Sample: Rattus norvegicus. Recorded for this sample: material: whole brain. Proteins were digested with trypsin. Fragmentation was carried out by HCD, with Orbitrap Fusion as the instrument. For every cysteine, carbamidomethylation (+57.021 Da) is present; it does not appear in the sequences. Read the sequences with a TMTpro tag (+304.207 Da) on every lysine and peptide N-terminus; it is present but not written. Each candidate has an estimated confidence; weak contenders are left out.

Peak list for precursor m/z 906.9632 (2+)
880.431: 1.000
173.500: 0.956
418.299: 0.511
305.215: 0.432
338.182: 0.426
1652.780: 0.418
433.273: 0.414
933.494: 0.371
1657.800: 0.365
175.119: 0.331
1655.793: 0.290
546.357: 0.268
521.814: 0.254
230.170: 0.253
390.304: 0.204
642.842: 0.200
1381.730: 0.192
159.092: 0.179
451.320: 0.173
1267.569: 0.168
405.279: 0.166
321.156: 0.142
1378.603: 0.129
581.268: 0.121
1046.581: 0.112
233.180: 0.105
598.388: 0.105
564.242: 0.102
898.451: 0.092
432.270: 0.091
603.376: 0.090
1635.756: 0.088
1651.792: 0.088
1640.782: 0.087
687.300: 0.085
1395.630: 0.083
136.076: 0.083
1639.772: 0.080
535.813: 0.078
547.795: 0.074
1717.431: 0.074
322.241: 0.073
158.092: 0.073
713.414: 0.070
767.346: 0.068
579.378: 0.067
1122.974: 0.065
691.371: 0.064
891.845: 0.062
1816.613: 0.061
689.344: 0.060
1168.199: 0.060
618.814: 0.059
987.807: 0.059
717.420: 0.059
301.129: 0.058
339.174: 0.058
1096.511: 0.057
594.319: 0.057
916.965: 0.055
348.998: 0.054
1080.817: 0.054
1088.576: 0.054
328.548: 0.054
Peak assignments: 175.119 -> y1; 338.182 -> y2; 581.268 -> y4; 767.346 -> y5; 880.431 -> y6; 1096.511 -> y8; 1267.569 -> y10; 1395.630 -> y11; 418.299 -> b1; 546.357 -> b2; 603.376 -> b3; 717.420 -> b4; 933.494 -> b6; 1046.581 -> b7; 158.092 -> y1-NH3; 321.156 -> y2-NH3; 564.242 -> y4-NH3; 1378.603 -> y11-NH3; 390.304 -> a1; 898.451 -> precursor-NH3(2+); 301.129 -> internal-WN; 136.076 -> Imm-Y; 159.092 -> Imm-W; 305.215 -> tag ion
Call: LQGNTDLWNEYR
Confidence in the match: secure
Modified residues: only the fixed ones
Formula: C74[13C]7H122N20[15N]2O25
Monoisotopic mass: 1811.9127 Da
Precursor mass error: -0.5 ppm
Bond coverage: 9 of 11
Protein match: RCG25289 (Epm2aip1, A6I3J2)
Protein positions: 511-522
Species: Rattus norvegicus
Residues the ladder does not order: T5-D6, N9-E10